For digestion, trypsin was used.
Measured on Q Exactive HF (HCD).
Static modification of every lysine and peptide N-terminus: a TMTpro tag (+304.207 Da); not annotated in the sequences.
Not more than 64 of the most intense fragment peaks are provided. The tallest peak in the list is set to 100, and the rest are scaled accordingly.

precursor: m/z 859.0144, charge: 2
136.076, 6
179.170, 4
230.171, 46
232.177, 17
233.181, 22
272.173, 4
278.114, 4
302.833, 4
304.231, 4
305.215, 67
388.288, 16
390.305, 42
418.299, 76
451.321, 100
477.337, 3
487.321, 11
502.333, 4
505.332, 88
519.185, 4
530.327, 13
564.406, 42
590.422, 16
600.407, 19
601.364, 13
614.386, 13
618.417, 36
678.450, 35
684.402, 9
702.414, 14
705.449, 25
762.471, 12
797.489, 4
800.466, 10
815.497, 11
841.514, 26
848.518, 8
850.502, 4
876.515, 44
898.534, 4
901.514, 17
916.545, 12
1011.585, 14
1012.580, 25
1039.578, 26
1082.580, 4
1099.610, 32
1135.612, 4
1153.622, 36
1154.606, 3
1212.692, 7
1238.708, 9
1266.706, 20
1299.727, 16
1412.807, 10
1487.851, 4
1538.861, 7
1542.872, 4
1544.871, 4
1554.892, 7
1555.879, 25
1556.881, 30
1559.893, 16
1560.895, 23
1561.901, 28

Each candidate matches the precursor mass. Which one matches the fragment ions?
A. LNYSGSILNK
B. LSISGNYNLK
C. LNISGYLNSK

B. Compare the matched b and y ions: 6 for A, 17 for B and 4 for C.

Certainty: 99%
Annotated peaks:
ion	m/z
imm(Y)	136.076
internal-NY	278.114
tag ion	305.215
a1	390.305
b1	418.299
y1	451.321
a2	477.337
b2-18	487.321
b2	505.332
y2	564.406
a3	590.422
b3-18	600.407
b3	618.417
y3	678.450
b4	705.449
b5	762.471
y4	841.514
a6	848.518
precursor-17(2+)	850.502
b6	876.515
a7	1011.585
y6	1012.580
b7	1039.578
y7-17	1082.580
y7	1099.610
b8-18	1135.612
b8	1153.622
y8	1212.692
a9	1238.708
b9	1266.706
y9	1299.727